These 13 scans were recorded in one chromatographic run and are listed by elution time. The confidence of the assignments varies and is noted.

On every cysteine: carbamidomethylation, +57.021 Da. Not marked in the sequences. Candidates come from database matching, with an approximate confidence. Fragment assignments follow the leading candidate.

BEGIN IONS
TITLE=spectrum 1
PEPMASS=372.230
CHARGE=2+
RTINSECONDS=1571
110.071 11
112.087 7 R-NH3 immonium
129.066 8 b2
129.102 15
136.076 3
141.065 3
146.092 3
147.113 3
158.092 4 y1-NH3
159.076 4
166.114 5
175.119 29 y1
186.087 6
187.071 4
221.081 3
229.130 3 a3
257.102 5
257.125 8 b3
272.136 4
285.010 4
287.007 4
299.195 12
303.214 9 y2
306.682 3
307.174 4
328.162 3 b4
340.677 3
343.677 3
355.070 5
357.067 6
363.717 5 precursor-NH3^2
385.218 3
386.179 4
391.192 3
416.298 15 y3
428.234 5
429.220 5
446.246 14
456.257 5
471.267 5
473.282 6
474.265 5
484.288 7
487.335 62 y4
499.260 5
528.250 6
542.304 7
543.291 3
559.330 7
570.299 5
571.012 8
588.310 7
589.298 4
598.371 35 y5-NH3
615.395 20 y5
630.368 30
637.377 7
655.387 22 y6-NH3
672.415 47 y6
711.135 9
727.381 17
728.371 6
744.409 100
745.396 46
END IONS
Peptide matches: {"AGQALKR": "very likely, 95%"}
Mods: none; Formula: C31H58N12O9; Calculated mass: 742.4450 Da; Explained intensity: 39%; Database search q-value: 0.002

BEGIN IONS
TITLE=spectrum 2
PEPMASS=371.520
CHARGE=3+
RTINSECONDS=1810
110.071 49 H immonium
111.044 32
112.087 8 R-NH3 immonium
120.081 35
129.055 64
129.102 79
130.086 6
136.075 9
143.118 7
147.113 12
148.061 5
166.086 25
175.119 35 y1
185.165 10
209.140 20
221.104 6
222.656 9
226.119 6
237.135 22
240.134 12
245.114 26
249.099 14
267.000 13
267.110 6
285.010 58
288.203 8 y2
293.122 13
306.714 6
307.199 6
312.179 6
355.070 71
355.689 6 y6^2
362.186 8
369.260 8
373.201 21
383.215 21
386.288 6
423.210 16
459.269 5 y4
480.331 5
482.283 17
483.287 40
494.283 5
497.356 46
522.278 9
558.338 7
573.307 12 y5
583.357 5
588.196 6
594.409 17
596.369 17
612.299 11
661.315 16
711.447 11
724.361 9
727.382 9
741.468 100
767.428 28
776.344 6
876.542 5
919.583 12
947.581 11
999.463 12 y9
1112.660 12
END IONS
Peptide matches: {"LSSDHNGNLR": "very likely, 85%"}
Mods: none; Formula: C44H73N17O17; Calculated mass: 1111.5370 Da; Explained intensity: 11%; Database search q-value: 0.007

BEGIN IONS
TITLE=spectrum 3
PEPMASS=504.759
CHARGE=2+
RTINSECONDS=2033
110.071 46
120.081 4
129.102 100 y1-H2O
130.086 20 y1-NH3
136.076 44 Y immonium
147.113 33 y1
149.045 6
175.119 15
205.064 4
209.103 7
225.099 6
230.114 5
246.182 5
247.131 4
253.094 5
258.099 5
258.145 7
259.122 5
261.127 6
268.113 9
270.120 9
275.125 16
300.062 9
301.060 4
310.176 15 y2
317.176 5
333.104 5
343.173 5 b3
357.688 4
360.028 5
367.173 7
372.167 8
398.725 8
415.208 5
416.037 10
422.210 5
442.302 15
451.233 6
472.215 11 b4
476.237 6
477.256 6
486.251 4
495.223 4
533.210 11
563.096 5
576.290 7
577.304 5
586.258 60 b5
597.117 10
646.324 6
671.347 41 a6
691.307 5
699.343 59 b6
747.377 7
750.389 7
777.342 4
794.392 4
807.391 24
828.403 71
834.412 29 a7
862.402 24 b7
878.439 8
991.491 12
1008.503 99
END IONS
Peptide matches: {"RADENLYK": "likely, 75%"}

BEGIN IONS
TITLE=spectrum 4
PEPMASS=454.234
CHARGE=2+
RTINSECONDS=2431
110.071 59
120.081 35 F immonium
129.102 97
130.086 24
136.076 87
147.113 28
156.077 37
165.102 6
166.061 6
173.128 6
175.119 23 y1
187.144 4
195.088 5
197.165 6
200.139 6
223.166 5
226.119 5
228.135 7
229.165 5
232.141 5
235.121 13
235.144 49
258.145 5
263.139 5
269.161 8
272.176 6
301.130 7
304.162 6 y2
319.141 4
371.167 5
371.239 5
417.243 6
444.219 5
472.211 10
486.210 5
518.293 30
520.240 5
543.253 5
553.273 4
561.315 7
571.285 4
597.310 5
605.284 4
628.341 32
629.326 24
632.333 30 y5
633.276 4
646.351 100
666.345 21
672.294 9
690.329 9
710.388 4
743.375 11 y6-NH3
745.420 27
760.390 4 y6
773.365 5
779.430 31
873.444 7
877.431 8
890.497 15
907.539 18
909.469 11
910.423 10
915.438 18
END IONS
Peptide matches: {"FQSLQER": "toss-up, 60%"}

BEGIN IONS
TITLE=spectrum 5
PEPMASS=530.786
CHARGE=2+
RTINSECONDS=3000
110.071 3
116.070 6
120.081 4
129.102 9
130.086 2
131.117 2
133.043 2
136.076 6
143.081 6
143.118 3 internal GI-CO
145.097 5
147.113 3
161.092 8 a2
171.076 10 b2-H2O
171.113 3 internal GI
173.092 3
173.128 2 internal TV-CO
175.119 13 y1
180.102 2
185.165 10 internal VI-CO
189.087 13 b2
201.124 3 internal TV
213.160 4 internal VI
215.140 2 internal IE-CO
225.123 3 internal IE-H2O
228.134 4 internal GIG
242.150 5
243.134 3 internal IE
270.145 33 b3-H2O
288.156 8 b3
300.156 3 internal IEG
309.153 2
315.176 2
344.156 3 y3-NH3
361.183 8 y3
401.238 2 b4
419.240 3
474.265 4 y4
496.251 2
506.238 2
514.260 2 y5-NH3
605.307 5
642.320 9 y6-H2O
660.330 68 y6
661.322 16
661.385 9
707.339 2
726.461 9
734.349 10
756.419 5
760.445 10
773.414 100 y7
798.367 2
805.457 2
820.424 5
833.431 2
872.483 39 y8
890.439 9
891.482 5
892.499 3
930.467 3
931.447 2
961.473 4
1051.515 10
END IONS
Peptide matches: {"STVIEGIGER": "very likely, 95%"}
Mods: none; Formula: C44H77N13O17; Calculated mass: 1059.5560 Da; Explained intensity: 66%; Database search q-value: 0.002

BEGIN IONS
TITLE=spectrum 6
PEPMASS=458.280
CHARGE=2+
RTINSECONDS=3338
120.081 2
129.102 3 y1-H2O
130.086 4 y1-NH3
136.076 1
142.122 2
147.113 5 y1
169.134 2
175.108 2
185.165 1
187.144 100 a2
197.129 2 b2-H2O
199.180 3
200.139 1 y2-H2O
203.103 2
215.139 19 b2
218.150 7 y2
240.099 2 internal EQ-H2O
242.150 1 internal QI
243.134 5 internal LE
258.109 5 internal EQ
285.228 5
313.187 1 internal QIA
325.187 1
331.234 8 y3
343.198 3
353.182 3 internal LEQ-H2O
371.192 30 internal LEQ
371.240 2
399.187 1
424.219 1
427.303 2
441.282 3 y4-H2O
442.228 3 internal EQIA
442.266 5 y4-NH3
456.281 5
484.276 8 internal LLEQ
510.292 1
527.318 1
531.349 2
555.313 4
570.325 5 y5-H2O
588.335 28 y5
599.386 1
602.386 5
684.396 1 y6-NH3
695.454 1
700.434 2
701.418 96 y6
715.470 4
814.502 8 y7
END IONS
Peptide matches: {"TLLEQIAK": "very likely, 95%"}
Mods: none; Formula: C41H74N10O13; Calculated mass: 914.5437 Da; Explained intensity: 86%; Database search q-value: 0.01

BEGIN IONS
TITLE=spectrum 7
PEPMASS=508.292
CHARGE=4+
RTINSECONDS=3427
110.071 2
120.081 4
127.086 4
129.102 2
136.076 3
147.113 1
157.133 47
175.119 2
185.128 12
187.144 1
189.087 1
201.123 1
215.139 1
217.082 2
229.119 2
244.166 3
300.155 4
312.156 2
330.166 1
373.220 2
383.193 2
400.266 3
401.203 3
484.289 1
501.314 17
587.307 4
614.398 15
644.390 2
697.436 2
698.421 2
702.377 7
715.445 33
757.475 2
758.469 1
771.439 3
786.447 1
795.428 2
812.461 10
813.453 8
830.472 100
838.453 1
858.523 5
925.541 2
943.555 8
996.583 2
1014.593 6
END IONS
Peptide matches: not identified

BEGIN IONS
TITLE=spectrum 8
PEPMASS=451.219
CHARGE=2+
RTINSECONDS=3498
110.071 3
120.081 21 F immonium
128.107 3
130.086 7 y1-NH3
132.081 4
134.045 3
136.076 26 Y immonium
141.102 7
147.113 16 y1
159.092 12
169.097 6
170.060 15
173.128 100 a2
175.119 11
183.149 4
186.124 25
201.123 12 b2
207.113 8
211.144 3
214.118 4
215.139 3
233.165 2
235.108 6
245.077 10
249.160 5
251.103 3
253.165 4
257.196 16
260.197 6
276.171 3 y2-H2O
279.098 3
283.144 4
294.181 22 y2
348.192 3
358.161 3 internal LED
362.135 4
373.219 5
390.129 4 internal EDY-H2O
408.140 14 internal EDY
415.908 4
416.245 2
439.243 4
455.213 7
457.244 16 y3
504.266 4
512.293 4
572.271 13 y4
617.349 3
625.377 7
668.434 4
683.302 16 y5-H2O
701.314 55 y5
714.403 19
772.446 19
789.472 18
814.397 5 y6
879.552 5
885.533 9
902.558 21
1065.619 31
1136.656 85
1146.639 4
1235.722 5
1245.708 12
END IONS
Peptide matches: {"SLEDYFK": "very likely, 95%"}
Mods: none; Formula: C42H60N8O14; Calculated mass: 900.4229 Da; Explained intensity: 43%; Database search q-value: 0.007

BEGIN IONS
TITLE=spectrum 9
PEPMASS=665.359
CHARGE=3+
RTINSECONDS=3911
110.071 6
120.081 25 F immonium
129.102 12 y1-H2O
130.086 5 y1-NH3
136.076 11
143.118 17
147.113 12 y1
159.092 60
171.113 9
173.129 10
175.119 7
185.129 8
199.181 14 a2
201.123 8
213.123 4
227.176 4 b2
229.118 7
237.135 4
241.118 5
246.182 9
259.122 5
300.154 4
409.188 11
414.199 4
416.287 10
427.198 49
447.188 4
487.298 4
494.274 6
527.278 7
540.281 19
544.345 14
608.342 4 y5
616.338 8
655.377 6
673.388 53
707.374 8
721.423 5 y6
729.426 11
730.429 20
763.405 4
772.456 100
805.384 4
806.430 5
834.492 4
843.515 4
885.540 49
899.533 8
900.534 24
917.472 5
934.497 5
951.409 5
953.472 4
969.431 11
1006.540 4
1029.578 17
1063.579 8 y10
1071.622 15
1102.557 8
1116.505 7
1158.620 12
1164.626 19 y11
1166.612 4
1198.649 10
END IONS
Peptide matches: {"IIGGFENVTGGDILFEGKK": "very likely, 90%"}
Mods: none; Formula: C91H144N22O28; Calculated mass: 1993.0520 Da; Explained intensity: 13%; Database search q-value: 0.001
Apparently also in the isolation window: GIEEGIIEQALR (2+), giving 171.11 [b2], 175.12 [y1], 300.15 [b3], 487.30 [y4], 616.34 [y5], 729.43 [y6], 899.53 [y8]

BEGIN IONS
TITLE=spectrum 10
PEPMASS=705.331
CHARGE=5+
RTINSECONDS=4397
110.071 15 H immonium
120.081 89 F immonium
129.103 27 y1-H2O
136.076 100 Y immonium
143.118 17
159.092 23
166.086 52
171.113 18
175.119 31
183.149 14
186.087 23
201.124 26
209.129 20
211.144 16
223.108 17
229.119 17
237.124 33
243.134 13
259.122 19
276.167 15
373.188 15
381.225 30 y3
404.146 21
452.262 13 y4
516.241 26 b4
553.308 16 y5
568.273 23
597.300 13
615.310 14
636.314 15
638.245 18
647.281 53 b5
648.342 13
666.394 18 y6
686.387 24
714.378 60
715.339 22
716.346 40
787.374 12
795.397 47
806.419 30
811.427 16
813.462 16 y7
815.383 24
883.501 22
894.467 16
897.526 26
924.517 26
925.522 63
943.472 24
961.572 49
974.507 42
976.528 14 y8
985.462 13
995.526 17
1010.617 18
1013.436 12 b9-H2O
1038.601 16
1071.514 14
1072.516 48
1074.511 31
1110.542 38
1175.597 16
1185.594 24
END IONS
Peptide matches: {"TREEMPAESYEVEEAIHEGVEMYFLTAPHK": "very likely, 90%"}
Mods: none; Formula: C155H232N38O52S2; Calculated mass: 3521.6119 Da; Explained intensity: 25%; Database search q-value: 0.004

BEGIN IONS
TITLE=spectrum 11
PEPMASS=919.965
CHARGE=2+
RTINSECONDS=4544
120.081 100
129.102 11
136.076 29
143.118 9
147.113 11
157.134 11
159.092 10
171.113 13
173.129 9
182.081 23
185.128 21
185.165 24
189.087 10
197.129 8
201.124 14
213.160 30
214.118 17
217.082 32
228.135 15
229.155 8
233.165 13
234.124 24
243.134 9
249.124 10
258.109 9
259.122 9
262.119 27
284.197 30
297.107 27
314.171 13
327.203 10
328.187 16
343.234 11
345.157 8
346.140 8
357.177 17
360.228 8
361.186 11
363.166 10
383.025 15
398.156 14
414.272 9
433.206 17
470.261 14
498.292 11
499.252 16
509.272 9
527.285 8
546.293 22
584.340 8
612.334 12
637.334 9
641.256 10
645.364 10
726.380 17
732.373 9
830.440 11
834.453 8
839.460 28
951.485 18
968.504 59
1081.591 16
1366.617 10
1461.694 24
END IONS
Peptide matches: no peptide assigned

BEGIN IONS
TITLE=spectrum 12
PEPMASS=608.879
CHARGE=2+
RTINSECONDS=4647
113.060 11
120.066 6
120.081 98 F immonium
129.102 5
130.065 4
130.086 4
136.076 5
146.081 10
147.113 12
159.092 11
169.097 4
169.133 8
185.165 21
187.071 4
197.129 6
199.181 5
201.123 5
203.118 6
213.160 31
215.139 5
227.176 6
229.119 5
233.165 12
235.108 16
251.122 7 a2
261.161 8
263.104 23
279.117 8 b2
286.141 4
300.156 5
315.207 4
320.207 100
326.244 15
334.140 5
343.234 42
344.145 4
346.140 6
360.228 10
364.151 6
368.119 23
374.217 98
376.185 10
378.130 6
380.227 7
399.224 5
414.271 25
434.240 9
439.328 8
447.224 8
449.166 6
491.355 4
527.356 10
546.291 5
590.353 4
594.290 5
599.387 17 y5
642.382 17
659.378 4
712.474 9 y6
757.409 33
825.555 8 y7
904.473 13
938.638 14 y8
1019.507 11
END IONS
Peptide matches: {"FMLLLPLTIR": "likely, 65%"}

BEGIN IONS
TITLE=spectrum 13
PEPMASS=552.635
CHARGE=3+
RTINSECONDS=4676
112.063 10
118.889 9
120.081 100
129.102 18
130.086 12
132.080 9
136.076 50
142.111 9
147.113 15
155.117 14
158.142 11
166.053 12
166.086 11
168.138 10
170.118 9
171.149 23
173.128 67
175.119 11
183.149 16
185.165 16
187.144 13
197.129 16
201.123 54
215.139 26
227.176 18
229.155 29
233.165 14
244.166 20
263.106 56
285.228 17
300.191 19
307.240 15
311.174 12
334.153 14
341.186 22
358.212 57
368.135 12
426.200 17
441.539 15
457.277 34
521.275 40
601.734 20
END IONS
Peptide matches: none found

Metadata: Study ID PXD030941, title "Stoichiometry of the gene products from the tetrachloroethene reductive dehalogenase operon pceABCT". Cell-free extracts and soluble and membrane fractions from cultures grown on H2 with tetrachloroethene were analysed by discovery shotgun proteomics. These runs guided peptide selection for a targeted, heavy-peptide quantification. Protein cleavage by trypsin. These spectra were measured on Orbitrap Exploris 480.